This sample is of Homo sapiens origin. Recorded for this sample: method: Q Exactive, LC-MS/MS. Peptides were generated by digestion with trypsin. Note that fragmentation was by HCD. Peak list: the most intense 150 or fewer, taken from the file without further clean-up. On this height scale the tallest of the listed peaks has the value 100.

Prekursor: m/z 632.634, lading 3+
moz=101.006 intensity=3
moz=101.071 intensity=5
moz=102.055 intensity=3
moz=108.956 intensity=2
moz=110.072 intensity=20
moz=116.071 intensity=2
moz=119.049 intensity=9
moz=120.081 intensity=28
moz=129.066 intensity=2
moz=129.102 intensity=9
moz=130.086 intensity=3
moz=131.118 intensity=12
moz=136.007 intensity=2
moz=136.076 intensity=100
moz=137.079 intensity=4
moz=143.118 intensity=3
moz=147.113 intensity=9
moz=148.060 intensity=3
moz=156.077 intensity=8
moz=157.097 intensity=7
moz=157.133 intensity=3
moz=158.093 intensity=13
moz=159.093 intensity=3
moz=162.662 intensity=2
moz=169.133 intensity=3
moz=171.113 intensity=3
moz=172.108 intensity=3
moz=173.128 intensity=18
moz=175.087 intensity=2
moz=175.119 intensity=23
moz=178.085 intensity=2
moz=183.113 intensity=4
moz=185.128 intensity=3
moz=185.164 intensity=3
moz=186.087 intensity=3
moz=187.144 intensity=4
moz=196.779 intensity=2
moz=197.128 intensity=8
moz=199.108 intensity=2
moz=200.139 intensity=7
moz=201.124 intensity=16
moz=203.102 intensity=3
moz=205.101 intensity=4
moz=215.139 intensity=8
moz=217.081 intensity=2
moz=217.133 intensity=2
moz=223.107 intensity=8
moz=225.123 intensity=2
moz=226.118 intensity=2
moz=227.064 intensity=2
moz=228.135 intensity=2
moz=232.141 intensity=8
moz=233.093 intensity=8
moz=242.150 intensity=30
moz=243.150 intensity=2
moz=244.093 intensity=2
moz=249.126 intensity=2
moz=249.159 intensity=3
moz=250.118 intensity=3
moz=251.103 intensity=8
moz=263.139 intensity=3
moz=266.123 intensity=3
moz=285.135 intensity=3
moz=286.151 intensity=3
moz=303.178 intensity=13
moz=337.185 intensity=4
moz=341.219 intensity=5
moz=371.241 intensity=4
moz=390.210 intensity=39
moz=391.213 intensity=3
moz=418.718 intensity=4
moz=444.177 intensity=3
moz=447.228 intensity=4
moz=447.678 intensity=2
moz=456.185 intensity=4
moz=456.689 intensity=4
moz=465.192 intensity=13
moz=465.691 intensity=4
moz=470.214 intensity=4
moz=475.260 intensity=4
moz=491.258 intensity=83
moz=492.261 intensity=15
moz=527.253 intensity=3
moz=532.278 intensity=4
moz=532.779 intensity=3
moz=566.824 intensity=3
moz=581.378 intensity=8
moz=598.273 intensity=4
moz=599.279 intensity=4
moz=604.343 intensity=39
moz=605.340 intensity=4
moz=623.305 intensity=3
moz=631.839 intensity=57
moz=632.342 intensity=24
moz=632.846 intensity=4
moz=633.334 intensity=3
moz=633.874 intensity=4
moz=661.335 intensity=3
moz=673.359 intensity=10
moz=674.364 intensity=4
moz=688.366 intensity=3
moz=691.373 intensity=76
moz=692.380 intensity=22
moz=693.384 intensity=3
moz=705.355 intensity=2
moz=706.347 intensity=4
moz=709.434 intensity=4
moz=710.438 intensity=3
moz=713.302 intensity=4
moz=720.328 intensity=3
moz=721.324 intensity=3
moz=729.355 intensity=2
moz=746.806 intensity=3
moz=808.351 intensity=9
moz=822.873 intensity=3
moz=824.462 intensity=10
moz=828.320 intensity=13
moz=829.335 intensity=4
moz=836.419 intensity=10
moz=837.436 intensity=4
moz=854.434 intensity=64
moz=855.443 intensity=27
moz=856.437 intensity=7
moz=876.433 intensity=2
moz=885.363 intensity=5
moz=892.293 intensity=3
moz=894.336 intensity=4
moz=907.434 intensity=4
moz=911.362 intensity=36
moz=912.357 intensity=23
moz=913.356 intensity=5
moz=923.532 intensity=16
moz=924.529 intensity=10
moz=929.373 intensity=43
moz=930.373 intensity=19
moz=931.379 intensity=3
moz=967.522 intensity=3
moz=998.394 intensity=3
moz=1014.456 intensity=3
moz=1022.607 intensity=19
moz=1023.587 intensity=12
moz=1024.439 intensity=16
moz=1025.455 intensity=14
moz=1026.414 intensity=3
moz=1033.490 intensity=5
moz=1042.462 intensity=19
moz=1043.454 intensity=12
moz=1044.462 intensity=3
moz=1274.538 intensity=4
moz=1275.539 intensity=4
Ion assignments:
136.076 → Y immonium
491.258 → y5
691.373 → y7
854.434 → y8
929.373 → b8
604.343 → y6
390.210 → y4
911.362 → b8-18
120.081 → F immonium
855.443 → y8+i
175.119 → y1
692.380 → y7+i
110.072 → H immonium
1042.462 → b9
930.373 → b8+i
173.128 → int. SL-28
201.124 → int. SL
492.261 → y5+i
465.192 → b8^2
303.178 → y3
158.093 → a2
673.359 → y7-18
836.419 → y8-18
233.093 → int. YS-18
251.103 → int. YS
215.139 → int. TI
232.141 → y2
197.128 → int. TI-18
223.107 → int. YS-28
101.071 → Q immonium
674.364 → y7-18+i
713.302 → b6
475.260 → y9-18^2
456.185 → b8-18^2
1274.538 → b11-18
187.144 → int. TI-28
470.214 → b4
337.185 → y7-18^2
598.273 → b5
418.718 → y8-18^2
465.691 → b8^2+i
137.079 → Y immonium+i
183.113 → int. SL-18
1275.539 → b11-18+i
456.689 → b8-18^2+i
391.213 → y4+i
266.123 → int. HQ
186.087 → b2
931.379 → b8+2i
967.522 → y9
286.151 → y3-17
693.384 → y7+2i
285.135 → int. FH
244.093 → int. QN(deam)
129.066 → int. AG
217.081 → int. DT
Proposed sequence: NAFHQN(deam)DTIYSLTSAGR - probable / NAFHENDTIYSLTSAGR - outside chance
Modifications: deamidation on N6
Chemical formula: C81H122N24O29
Explained intensity: 62%
Protein's organism: Homo sapiens
Measured neutral mass: 1894.880 Da
Order taken from the database: N1-A2, F3-H4, D7-T8